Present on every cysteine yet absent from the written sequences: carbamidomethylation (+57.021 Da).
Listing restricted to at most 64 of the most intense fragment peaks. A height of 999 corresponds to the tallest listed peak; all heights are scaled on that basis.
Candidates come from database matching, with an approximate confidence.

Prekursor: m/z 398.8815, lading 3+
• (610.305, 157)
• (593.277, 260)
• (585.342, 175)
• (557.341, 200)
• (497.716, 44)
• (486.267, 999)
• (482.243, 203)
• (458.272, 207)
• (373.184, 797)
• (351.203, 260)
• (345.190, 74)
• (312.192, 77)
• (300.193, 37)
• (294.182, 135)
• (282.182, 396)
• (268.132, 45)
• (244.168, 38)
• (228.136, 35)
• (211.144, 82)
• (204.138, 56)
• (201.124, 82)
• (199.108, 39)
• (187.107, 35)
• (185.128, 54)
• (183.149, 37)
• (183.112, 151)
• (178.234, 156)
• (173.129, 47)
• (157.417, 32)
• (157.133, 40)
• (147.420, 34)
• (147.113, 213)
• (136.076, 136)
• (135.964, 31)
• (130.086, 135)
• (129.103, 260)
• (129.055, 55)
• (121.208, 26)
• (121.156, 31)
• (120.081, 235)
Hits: {"RSELVQMGFK": 0.99}
Modified residues: none | Molecular formula: C52H87N15O15S | Calculated mass: 1193.6227 Da | Backbone bonds with an ion: 7 of 9 | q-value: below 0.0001
What each peak is:
• (610.305, 157) (y5)
• (593.277, 260) (y5-NH3)
• (585.342, 175) (b5)
• (557.341, 200) (a5)
• (497.716, 44) (unknown)
• (486.267, 999) (b4)
• (482.243, 203) (y4)
• (458.272, 207) (a4)
• (373.184, 797) (b3)
• (351.203, 260) (y3)
• (345.190, 74) (a3)
• (312.192, 77) (unknown)
• (300.193, 37) (unknown)
• (294.182, 135) (y2)
• (282.182, 396) (unknown)
• (268.132, 45) (unknown)
• (244.168, 38) (unknown)
• (228.136, 35) (int VQ)
• (211.144, 82) (unknown)
• (204.138, 56) (unknown)
• (201.124, 82) (unknown)
• (199.108, 39) (unknown)
• (187.107, 35) (unknown)
• (185.128, 54) (unknown)
• (183.149, 37) (unknown)
• (183.112, 151) (unknown)
• (178.234, 156) (unknown)
• (173.129, 47) (unknown)
• (157.417, 32) (unknown)
• (157.133, 40) (unknown)
• (147.420, 34) (unknown)
• (147.113, 213) (y1)
• (136.076, 136) (unknown)
• (135.964, 31) (unknown)
• (130.086, 135) (y1-NH3)
• (129.103, 260) (y1-H2O)
• (129.055, 55) (unknown)
• (121.208, 26) (unknown)
• (121.156, 31) (unknown)
• (120.081, 235) (imm F)

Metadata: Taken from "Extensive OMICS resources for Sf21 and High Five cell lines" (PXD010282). Species listed for the study: Spodoptera frugiperda and Trichoplusia ni. Digestion of the proteins employed trypsin. The peak lists were processed by MaxQuant, which moves fragments of known charge to their 1+ m/z.